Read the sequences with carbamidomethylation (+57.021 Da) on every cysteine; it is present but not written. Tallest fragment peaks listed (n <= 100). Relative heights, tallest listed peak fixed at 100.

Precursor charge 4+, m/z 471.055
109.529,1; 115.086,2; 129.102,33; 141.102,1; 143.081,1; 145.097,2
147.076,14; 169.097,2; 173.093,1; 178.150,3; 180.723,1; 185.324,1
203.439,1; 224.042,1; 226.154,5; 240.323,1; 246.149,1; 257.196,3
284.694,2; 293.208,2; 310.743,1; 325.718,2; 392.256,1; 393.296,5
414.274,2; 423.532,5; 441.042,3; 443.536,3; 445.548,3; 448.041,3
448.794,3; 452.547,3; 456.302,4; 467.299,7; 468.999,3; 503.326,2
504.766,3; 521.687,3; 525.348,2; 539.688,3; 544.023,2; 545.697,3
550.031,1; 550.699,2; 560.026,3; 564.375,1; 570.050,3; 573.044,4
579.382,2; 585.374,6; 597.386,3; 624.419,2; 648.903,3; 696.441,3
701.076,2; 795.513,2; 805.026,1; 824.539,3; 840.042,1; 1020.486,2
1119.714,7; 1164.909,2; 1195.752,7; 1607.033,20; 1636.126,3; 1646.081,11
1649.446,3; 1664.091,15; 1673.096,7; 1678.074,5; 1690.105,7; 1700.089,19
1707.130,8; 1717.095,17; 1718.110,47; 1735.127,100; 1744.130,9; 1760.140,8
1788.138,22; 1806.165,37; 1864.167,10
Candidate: KSIKKTPKKVKKPATAAG - 90%
Molecular formula: C85H157N25O22; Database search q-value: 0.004; Organism: Homo sapiens; Order not shown by the fragments: K1-K5, K9-A14
Peak annotations:
internal AA-28	115.086
internal PA-28	141.102
internal AA	143.081
internal AT-28	145.097
y2	147.076
internal PA	169.097
internal AT	173.093
internal PK	226.154
internal KK	257.196
b5-17^2+	284.694
b5^2+	293.208
b7^2+	392.256
b8^2+	456.302
b14^3+	521.687
y13^2+	648.903
y16-18^2+	824.539
y12	1195.752
b15-18	1646.081
b15	1664.091
a16	1707.130
b16-17	1718.110
b16	1735.127
b17-18	1788.138
b17	1806.165

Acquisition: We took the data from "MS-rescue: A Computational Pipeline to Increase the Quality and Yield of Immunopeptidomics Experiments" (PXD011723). The sample was sourced from Homo sapiens. Immunopeptidomics of the Jurkat T-cell leukemia line, in which HLA class I peptides were isolated after cell lysis with different detergents at concentrations above or below their critical micelle concentration. The data serve to test a computational pipeline that refines peptide-spectrum assignment using the HLA allele binding specificities of the cell line. Keep in mind that nobody digested this sample with a protease before measuring it. Instrument for these spectra: Orbitrap Fusion Lumos.